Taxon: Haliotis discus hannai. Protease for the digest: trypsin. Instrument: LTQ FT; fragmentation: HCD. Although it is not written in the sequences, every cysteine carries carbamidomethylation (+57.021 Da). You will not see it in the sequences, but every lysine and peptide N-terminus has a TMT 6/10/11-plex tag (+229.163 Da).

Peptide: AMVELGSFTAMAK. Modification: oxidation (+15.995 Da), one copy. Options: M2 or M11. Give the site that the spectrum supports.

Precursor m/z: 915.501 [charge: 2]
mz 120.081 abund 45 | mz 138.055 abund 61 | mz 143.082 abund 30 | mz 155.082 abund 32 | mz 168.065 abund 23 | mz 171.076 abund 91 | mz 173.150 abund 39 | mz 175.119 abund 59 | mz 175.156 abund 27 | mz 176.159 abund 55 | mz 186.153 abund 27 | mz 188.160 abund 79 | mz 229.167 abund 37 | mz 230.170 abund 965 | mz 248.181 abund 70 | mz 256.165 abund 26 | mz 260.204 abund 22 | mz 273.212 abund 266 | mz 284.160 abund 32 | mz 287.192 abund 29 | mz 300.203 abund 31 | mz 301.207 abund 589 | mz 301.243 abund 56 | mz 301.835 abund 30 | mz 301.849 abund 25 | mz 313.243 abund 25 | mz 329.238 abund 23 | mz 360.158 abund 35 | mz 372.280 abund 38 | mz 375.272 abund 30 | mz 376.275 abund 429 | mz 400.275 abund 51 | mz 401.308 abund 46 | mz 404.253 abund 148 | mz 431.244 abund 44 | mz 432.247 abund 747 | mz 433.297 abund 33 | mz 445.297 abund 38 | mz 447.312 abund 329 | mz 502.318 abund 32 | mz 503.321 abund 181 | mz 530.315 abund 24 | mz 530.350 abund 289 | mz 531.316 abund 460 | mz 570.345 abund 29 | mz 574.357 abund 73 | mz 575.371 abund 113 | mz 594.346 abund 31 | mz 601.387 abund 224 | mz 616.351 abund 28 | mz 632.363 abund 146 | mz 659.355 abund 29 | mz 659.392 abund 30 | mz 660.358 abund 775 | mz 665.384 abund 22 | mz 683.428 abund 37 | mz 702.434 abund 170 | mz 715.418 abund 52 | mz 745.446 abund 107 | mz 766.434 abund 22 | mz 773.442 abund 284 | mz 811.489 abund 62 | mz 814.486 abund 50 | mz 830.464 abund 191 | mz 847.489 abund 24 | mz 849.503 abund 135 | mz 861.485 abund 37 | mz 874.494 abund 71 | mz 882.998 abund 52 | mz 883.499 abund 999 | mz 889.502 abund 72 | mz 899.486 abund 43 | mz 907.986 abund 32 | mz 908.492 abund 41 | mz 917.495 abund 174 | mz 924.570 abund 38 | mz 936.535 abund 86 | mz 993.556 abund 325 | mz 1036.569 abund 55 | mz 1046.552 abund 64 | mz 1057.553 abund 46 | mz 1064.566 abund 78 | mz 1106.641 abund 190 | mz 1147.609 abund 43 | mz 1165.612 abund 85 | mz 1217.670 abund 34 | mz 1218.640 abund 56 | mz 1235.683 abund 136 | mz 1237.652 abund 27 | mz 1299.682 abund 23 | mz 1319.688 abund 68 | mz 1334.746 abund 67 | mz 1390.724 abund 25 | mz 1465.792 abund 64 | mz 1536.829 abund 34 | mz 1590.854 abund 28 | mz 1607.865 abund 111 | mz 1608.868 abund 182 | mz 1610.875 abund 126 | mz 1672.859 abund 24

The site that agrees with b2 at 432.247, b3 at 531.316 and b4 at 660.358 is M11 and not M2. AMVELGSFTAM[+15.9949]AK, with M11 as the site.

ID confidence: almost certain
Peak assignments: 120.081 imm. F | 230.170 intact tag | 273.212 a1 | 301.207 b1 | 360.158 int(MVE) | 376.275 y1 | 404.253 a2 | 432.247 b2 | 447.312 y2 | 503.321 a3 | 530.350 y3-CH4SO | 531.316 b3 | 594.346 y3 | 601.387 y4-CH4SO | 632.363 a4 | 660.358 b4 | 665.384 y4 | 702.434 y5-CH4SO | 745.446 a5 | 766.434 y5 | 773.442 b5 | 830.464 b6 | 849.503 y6-CH4SO | 883.499 parent-CH4SO++ | 889.502 a7 | 899.486 b7-H2O | 917.495 b7 | 936.535 y7-CH4SO | 993.556 y8-CH4SO | 1036.569 a8 | 1046.552 b8-H2O | 1057.553 y8 | 1064.566 b8 | 1106.641 y9-CH4SO | 1147.609 b9-H2O | 1165.612 b9 | 1218.640 b10-H2O | 1235.683 y10-CH4SO | 1299.682 y10 | 1319.688 b11-CH4SO | 1334.746 y11-CH4SO | 1390.724 b12-CH4SO | 1465.792 y12-CH4SO